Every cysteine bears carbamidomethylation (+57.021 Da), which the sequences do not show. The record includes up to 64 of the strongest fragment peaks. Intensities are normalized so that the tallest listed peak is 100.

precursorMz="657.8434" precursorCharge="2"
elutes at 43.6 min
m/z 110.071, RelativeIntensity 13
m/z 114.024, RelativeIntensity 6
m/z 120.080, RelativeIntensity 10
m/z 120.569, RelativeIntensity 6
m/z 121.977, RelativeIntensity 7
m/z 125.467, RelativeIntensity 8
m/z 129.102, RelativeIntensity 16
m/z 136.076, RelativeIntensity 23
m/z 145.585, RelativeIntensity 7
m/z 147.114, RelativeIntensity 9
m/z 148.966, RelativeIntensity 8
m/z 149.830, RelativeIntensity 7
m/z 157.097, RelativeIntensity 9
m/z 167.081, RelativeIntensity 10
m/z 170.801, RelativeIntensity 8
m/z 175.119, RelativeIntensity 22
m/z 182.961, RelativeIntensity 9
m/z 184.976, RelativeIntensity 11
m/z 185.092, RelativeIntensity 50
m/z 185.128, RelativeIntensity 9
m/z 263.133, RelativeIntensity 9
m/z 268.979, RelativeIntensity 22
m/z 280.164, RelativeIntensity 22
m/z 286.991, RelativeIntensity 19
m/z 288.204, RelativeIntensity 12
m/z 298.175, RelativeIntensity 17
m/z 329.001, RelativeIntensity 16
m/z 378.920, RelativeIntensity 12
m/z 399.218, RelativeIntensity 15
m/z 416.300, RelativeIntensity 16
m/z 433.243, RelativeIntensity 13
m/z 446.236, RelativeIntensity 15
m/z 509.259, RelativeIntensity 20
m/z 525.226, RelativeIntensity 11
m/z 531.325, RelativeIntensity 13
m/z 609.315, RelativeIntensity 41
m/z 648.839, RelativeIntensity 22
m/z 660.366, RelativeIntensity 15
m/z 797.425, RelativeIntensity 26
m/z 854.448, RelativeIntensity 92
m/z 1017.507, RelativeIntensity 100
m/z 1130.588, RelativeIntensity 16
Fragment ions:
y1 +R	175.119
y3 +IK	416.300
y4 +D	531.325
y5 +E	660.366
y6 +H	797.425
y6^2+	399.218
y7 +G	854.448
y8 +Y	1017.507
y8^2+	509.259
y9 +I	1130.588
y10^2+ +S	609.315
b2 +PS	185.092
b3 +I	298.175
b2-H2O	167.081
b3-H2O	280.164
a2	157.097
precursor-H2O^2+	648.839
imm. H	110.071
imm. Y	136.076
What it could be:
1. PSIYGHEDIKR (prob. 0.99)
Bonds covered: 9 of 10
Organism: Homo sapiens
Stretches of unproven order: I9-K10

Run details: The sample was sourced from Homo sapiens. Fragmentation = HCD.